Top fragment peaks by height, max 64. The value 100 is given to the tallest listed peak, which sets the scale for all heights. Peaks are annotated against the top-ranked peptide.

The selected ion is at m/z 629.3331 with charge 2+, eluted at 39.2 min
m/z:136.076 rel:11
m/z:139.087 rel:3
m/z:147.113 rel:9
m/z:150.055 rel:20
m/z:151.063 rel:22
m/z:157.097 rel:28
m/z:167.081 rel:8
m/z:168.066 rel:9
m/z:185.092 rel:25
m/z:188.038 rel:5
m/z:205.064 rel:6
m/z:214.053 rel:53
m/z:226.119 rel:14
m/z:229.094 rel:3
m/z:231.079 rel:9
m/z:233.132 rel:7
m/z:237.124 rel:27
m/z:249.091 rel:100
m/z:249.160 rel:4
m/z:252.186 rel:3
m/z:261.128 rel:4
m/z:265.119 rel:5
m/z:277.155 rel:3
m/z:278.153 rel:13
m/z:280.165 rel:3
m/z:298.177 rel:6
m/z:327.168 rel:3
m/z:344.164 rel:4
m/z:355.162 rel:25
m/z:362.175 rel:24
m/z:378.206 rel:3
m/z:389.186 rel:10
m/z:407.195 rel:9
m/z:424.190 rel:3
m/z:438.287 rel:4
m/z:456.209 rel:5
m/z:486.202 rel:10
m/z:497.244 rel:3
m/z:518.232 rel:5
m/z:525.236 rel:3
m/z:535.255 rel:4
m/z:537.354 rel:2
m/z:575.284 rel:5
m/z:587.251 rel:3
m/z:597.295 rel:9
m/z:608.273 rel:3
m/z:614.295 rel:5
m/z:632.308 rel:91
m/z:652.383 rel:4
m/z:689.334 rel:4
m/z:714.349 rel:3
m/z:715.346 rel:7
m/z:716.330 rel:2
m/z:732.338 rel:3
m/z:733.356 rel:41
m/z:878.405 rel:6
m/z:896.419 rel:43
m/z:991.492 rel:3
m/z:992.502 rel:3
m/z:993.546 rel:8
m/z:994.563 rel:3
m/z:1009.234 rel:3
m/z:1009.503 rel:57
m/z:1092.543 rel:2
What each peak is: 237.124 [a2+], 136.076 [immonium Y], 993.546 [y9+], 265.119 [b2+], 438.287 [y4+], 652.383 [y6+], 252.186 [y2+], 537.354 [y5+]
Top candidate: TYNNLDVSVTK(+4)
Posterior probability: 30%
Neutral mass: 1256.652 Da

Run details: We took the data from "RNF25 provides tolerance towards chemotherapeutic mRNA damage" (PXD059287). The sample was taken from Homo sapiens. Digested with trypsin. MS/MS on Q Exactive Plus, fragmentation by HCD.